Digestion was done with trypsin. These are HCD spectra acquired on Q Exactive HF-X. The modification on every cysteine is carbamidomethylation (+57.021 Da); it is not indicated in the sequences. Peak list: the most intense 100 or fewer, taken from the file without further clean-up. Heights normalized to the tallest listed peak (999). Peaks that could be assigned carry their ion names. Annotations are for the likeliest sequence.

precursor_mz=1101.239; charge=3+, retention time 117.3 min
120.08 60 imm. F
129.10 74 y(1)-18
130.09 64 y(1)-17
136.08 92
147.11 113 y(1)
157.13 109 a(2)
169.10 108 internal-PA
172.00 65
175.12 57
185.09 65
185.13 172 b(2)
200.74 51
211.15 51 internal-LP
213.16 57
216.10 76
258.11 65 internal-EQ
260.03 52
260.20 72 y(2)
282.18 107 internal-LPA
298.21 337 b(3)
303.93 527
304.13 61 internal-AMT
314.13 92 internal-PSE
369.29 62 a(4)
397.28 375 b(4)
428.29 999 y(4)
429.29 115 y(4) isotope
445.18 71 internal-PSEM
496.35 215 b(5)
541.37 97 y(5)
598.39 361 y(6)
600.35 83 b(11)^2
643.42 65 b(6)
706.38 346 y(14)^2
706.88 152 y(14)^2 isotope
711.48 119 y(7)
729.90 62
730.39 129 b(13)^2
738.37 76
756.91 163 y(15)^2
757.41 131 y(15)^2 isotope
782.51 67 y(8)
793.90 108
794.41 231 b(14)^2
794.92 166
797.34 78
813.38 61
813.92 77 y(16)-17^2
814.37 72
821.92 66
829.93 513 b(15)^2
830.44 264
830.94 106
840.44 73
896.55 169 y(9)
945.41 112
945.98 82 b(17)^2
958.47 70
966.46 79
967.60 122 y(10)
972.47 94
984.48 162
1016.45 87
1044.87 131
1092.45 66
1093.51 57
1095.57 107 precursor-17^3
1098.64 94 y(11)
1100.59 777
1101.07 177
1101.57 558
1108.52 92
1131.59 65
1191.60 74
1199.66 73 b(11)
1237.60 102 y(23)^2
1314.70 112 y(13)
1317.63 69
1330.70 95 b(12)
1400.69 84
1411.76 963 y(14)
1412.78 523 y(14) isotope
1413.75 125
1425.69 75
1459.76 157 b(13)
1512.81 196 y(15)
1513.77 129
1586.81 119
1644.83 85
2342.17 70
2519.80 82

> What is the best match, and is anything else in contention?
AILVVFANKQDMEQAMTPSEMANALGLPALK
Certainty: almost certain

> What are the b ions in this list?
b2, b3, b4, b5, b6, b11, b12, b13, b14, b15 and b17.

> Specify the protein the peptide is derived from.
ADP-ribosylation factor-like protein 1 (Arl1, P61211), residues 119 to 149.